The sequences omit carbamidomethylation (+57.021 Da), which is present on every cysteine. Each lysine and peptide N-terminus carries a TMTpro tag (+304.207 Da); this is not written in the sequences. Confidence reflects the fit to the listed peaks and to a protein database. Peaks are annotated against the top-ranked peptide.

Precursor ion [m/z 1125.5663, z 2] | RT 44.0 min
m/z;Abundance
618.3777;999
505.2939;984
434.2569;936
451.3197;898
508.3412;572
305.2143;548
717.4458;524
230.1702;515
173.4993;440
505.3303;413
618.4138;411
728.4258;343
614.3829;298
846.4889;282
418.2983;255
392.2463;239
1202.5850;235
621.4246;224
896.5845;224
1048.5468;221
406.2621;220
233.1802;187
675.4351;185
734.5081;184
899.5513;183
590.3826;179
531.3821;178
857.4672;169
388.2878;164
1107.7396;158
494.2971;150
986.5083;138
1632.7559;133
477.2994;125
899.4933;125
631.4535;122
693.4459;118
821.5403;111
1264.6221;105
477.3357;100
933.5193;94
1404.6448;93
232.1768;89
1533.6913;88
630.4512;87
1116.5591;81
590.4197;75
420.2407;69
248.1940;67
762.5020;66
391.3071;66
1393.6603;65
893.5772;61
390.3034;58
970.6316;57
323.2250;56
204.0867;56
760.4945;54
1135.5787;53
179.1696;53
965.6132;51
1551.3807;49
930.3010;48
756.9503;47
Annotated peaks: 451.3197 is y1 +K, 614.3829 is y2 +Y, 728.4258 is y3 +N, 857.4672 is y4 +E, 986.5083 is y5 +E, 1202.5850 is y7 +SE, 1404.6448 is y9 +SD, 1533.6913 is y10 +E, 1632.7559 is y11 +V, 434.2569 is b1 +E, 505.2939 is b2 +A, 618.3777 is b3 +I, 717.4458 is b4 +V, 846.4889 is b5 +E, 933.5193 is b6 +S, 1048.5468 is b7 +D, 1135.5787 is b8 +S, 1264.6221 is b9 +E, 1393.6603 is b10 +E, 406.2621 is a1, 477.2994 is a2, 590.3826 is a3, 1116.5591 is p-H2O^2, 305.2143 is intact tag
Top candidate: EAIVESDSEEENYK
Reliability: 99%
Chemical formula: C84[13C]14H154N18[15N]4O37
Monoisotopic mass: 2249.1196 Da
Intensity explained: 55%
Bond coverage: 13 of 13
Residues whose order the peaks leave open: none

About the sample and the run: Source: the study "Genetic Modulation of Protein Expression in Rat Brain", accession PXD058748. The sample was obtained from Rattus norvegicus. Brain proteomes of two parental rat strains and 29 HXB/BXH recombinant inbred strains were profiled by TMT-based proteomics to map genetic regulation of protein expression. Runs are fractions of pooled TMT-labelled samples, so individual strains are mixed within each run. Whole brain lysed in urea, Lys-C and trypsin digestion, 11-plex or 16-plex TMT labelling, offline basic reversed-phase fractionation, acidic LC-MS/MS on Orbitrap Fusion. Recorded for this sample: material: whole brain. The enzyme used for digestion was trypsin. MS2 spectra: HCD, acquired on Orbitrap Fusion.